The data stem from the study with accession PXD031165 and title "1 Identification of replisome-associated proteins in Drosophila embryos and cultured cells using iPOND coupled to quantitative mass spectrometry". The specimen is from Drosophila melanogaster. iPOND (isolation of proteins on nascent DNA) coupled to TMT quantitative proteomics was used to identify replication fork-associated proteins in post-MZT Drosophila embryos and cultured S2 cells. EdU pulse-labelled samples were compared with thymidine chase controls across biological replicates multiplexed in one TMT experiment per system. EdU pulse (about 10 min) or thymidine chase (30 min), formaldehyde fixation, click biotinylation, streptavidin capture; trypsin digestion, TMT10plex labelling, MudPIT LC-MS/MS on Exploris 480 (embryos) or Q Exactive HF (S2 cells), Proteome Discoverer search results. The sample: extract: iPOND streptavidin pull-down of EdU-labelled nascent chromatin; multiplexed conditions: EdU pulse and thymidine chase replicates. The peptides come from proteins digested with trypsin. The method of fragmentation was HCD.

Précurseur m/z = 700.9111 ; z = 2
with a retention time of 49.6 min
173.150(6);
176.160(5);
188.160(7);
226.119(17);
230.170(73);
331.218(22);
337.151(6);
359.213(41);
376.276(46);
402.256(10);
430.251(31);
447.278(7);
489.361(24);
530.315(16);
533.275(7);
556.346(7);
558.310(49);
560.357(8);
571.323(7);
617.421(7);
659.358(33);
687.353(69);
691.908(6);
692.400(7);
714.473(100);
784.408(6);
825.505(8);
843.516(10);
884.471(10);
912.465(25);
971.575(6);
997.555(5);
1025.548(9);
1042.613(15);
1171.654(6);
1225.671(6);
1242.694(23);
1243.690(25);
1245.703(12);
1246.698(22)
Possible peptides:
#1 [+229.1629]-EAQEPQIK[+229.1629] (prob. 99%)
PTMs: a TMT 6/10/11-plex tag on the N-terminus and a TMT 6/10/11-plex tag on K8
Elemental formula: C56[13C]8H107N13[15N]2O19
Calculated monoisotopic mass: 1399.8077 Da
Mass error: -0.0 ppm
Intensity explained: 81%
Backbone bonds with an ion: 7 of 7
Species: Drosophila melanogaster
Measured neutral mass: 1399.808 Da
Stretches of unproven order: none
Assigned peaks: 376.276 y1 +K[+229.1629] | 489.361 y2 +I | 617.421 y3 +Q | 714.473 y4 +P | 843.516 y5 +E | 971.575 y6 +Q | 1042.613 y7 +A | 359.213 b1 +[+229.1629]-E | 430.251 b2 +A | 558.310 b3 +Q | 687.353 b4 +E | 784.408 b5 +P | 912.465 b6 +Q | 1025.548 b7 +I | 825.505 y5-18 | 331.218 a1 | 402.256 a2 | 530.315 a3 | 659.358 a4 | 884.471 a6 | 997.555 a7 | 691.908 precursor-18^2 | 692.400 precursor-17^2 | 226.119 internal PQ | 230.170 intact tag